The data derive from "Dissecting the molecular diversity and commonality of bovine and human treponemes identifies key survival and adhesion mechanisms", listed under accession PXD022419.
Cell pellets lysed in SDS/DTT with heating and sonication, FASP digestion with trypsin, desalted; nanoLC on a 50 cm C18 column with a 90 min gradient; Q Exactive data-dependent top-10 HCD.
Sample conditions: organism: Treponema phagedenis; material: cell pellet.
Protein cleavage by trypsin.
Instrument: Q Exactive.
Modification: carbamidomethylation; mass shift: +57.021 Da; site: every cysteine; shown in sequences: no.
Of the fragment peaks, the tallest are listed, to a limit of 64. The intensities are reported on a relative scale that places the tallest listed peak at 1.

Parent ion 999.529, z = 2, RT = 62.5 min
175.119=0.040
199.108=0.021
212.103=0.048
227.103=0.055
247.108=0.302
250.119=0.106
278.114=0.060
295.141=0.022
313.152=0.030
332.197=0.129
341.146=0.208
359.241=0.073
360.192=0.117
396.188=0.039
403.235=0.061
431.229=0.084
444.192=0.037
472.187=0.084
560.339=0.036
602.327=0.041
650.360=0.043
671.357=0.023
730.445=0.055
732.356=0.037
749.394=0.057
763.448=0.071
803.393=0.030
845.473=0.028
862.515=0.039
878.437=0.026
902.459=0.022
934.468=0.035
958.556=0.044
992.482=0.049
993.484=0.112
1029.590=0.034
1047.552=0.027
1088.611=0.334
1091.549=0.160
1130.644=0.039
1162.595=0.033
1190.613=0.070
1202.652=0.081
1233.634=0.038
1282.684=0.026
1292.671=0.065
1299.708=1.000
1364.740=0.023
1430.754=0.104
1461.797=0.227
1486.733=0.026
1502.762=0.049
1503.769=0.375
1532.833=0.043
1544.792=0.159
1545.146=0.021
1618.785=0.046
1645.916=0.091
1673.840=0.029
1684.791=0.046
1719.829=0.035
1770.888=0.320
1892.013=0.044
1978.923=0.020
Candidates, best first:
1) KVPENMPNPEVLAQYLR: confident
Modified residues: none; Matched intensity: 43%; Backbone bonds with an ion: 11 of 16; Measured neutral mass: 1997.043 Da; Order taken from the database: K1-V2, P9-E10, A13-L16
Ions assigned:
175.119=0.040 [y1+]
199.108=0.021 [?]
212.103=0.048 [?]
227.103=0.055 [?]
247.108=0.302 [?]
250.119=0.106 [?]
278.114=0.060 [?]
295.141=0.022 [?]
313.152=0.030 [?]
332.197=0.129 [?]
341.146=0.208 [internal-PEN]
359.241=0.073 [?]
360.192=0.117 [?]
396.188=0.039 [?]
403.235=0.061 [?]
431.229=0.084 [?]
444.192=0.037 [?]
472.187=0.084 [internal-PENM]
560.339=0.036 [?]
602.327=0.041 [?]
650.360=0.043 [y5+]
671.357=0.023 [?]
730.445=0.055 [?]
732.356=0.037 [?]
749.394=0.057 [?]
763.448=0.071 [y6+]
803.393=0.030 [?]
845.473=0.028 [?]
862.515=0.039 [y7+]
878.437=0.026 [?]
902.459=0.022 [?]
934.468=0.035 [?]
958.556=0.044 [?]
992.482=0.049 [?]
993.484=0.112 [?]
1029.590=0.034 [?]
1047.552=0.027 [?]
1088.611=0.334 [y9+]
1091.549=0.160 [?]
1130.644=0.039 [?]
1162.595=0.033 [?]
1190.613=0.070 [?]
1202.652=0.081 [y10+]
1233.634=0.038 [?]
1282.684=0.026 [y11-NH3+]
1292.671=0.065 [?]
1299.708=1.000 [y11+]
1364.740=0.023 [?]
1430.754=0.104 [y12+]
1461.797=0.227 [?]
1486.733=0.026 [?]
1502.762=0.049 [?]
1503.769=0.375 [?]
1532.833=0.043 [?]
1544.792=0.159 [y13+]
1545.146=0.021 [?]
1618.785=0.046 [?]
1645.916=0.091 [?]
1673.840=0.029 [y14+]
1684.791=0.046 [?]
1719.829=0.035 [?]
1770.888=0.320 [y15+]
1892.013=0.044 [?]
1978.923=0.020 [?]
Probable second peptide in the scan: NYTDPNTVVNEFGADALR, charge 2, m/z 998.48; its peaks: 278.114 (b2+), 359.241 (y3+), 602.327 (y6+), 749.394 (y7+), 878.437 (y8+), 992.482 (y9+), 1091.549 (y10+), 1190.613 (y11+), 1502.762 (y14+)